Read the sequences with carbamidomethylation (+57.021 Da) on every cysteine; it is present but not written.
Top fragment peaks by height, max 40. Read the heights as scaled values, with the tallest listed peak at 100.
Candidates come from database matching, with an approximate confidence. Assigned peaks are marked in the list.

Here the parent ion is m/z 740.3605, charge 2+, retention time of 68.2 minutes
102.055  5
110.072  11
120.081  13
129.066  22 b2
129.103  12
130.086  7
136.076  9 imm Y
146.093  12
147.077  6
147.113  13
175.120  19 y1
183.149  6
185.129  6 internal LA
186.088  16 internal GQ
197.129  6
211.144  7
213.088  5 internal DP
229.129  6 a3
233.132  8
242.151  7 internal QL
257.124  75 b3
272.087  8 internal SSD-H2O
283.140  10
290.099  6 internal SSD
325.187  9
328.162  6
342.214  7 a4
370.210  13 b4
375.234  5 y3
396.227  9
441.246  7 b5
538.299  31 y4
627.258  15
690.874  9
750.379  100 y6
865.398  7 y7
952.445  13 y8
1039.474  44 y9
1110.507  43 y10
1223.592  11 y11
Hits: {"AGQLASSDPDYSIR": "99%"}
Chemical formula: C62H98N18O24
Precursor error: +4.3 ppm
Intensity explained: 74%
Bonds covered: 10 of 13
From protein: Peroxisomal catalase 1 (ctl-2, Q27487)
Residues: 246-259
Taxon: Caenorhabditis elegans
Observed mass: 1478.706 Da
Order taken from the database: A1-G2, P9-D10, S12-I13

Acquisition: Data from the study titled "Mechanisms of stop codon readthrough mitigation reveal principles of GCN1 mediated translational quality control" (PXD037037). Organisms in this study: Caenorhabditis elegans and Homo sapiens. For digestion, trypsin was used. Spectra were acquired by HCD fragmentation; the instrument was Q Exactive HF.